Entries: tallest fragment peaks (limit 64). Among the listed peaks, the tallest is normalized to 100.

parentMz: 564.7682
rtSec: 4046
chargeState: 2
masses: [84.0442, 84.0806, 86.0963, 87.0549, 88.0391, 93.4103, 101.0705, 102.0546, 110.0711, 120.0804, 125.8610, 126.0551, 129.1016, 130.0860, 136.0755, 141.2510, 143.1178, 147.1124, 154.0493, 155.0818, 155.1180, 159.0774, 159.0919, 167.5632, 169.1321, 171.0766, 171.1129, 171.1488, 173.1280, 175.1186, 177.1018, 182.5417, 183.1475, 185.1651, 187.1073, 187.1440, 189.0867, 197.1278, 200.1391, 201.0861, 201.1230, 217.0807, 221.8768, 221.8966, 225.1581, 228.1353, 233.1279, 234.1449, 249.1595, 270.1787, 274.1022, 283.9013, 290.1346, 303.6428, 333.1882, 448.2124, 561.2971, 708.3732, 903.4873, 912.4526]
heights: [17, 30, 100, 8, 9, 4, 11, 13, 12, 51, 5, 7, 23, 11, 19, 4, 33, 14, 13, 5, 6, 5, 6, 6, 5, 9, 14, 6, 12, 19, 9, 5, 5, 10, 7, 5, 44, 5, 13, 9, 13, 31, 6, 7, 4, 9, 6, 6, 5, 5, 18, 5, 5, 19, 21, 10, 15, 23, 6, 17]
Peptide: SEGFFLDASR (0.99)
Formula: C50H73N13O17 | Theoretical neutral mass: 1127.5247 Da | Precursor error: -2.6 ppm | Backbone bonds with an ion: 6 of 9 | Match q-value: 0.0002 | Source protein: FGFR1 oncogene partner 2 (FGFR1OP2, Q9NVK5) | Measured neutral mass: 1127.522 Da | Order taken from the database: S1-E2, A8-S9
Ion assignments: immonium L/I at 86.0963; immonium F at 120.0804; a2+ at 189.0867; b2+ at 217.0807; y3+ at 333.1882; y1+ at 175.1186; b3+ at 274.1022; y8+ at 912.4526; immonium E-H2O at 84.0442; y5+ at 561.2971; immonium E at 102.0546; y4+ at 448.2124; immonium D at 88.0391; int AS at 159.0774

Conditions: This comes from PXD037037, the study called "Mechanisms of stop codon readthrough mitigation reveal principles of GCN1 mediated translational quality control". Organisms in this study: Caenorhabditis elegans and Homo sapiens. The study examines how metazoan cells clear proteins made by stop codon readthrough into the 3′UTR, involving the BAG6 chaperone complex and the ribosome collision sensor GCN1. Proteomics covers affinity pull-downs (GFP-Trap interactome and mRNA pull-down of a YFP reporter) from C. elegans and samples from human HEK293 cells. Proteins were digested with trypsin. Run on Q Exactive HF, fragmented with HCD.